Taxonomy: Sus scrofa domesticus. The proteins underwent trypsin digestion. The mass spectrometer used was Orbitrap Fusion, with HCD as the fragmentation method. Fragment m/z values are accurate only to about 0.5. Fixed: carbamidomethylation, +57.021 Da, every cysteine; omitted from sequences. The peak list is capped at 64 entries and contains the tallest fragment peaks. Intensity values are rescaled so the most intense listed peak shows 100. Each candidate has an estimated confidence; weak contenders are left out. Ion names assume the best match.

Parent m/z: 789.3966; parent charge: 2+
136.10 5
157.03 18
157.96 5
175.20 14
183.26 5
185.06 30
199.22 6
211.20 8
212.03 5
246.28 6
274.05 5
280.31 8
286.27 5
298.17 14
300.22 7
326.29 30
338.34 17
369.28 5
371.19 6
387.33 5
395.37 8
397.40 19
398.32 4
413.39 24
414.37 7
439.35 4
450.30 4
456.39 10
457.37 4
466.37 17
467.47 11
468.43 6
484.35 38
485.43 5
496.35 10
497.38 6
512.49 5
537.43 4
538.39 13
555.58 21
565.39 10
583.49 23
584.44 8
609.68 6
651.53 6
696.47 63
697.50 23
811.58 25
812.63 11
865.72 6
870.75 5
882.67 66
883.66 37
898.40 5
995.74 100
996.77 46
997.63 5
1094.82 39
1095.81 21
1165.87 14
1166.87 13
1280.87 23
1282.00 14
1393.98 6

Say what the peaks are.
ion	m/z
y1	175.20
y2	338.34
y4	538.39
y7	811.58
y9	995.74
y10	1094.82
y11	1165.87
y12	1280.87
y13	1393.98
b2	185.06
b3	298.17
b4	413.39
b5	484.35
b6	583.49
y3-NH3	450.30
y7-H2O^2+	397.40
b3-H2O	280.31
b4-H2O	395.37
b5-H2O	466.37
b6-H2O	565.39
a5	456.39
a6	555.58
y6 or b7	696.47
y8 or b9	882.67
Imm-Y	136.10
b4 isotope	414.37
b5 isotope	485.43
b6 isotope	584.44
y7 isotope	812.63
y9 isotope	996.77
y10 isotope	1095.81
y11 isotope	1166.87
y12 isotope	1282.00

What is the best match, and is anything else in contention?
SPLDAVIADGTAEYR
Estimated probability: 99%

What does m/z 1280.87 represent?
The peak at m/z 1280.87 is y12: the last 12 residues (DAVIADGTAEYR), charge 1+.

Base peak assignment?
m/z 995.74 is assigned as y9, that is, the last 9 residues (IADGTAEYR), charge 1+.